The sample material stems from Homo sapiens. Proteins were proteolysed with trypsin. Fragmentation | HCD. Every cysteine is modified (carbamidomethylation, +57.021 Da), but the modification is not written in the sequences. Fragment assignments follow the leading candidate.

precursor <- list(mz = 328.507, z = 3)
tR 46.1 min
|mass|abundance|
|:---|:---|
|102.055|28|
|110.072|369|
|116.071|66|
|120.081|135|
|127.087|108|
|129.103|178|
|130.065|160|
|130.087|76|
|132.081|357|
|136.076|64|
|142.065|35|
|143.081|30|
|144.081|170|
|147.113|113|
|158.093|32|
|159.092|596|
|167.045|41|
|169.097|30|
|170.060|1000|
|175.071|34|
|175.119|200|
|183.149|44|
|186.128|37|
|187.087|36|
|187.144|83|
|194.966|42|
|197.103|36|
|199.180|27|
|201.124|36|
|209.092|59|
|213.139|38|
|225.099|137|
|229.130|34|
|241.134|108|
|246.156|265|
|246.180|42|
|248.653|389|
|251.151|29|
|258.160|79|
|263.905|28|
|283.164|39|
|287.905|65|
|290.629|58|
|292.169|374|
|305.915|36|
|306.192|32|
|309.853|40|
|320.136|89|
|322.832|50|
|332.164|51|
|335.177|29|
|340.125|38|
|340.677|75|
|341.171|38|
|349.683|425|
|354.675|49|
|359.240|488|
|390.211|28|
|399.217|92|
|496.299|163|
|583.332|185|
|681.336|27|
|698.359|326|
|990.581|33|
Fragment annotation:
Imm-W	159.092
y3	359.240
y6++	349.683
y4++	248.653
y5++	292.169
Imm-H	110.072
y6	698.359
y2	246.156
y1	175.119
y5	583.332
y4	496.299
internal SH	225.099
y7++	399.217
a2	258.160
y6-H2O++	340.677
parent-NH3+++	322.832
y5-H2O++	283.164
y6-NH3++	341.171
internal N(+0.98)SH	340.125
internal SH-CO	197.103
y2-NH3	229.130
y1-NH3	158.093
internal HL	251.151
y7-H2O++	390.211
y6-NH3	681.336
Candidate peptides:
#1 WVN(+0.98)SHLAR (firm)
Modifications: deamidation on N3
Monoisotopic mass: 982.4985 Da
Intensity explained: 55%
Cleavages seen: 7 of 7
Observed mass: 982.499 Da
Order not shown by the fragments: none